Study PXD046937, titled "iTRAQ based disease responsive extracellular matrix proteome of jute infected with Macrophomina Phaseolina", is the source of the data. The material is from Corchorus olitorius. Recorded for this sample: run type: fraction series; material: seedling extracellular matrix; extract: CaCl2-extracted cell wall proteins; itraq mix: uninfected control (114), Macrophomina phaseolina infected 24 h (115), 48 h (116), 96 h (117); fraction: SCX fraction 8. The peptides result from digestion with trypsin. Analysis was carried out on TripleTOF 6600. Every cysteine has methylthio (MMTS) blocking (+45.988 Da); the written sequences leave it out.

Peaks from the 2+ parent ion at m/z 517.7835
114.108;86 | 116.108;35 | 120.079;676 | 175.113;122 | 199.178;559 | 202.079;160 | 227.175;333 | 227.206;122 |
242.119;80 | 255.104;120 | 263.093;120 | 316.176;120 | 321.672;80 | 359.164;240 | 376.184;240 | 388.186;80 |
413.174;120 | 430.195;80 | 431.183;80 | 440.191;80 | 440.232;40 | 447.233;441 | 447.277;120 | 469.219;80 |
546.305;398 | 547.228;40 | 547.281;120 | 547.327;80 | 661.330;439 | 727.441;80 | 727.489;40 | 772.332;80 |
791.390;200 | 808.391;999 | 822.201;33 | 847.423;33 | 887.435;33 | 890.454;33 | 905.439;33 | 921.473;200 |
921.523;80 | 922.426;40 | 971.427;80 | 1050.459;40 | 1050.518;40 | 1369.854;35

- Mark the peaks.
  175.113 y1
376.184 y3
447.233 y4
546.305 y5
661.330 y6
808.391 y7
921.473 y8
227.175 b2
359.164 y3-NH3
430.195 y4-NH3
791.390 y7-NH3
199.178 a2
202.079 int NS
120.079 imm(F)

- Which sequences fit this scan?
  - ILFDVANSR (confident)

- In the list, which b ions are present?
  b2.

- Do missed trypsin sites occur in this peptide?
  No site was missed.

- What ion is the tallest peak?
  m/z 808.391 = y7; the last 7 residues (FDVANSR), charge 1+.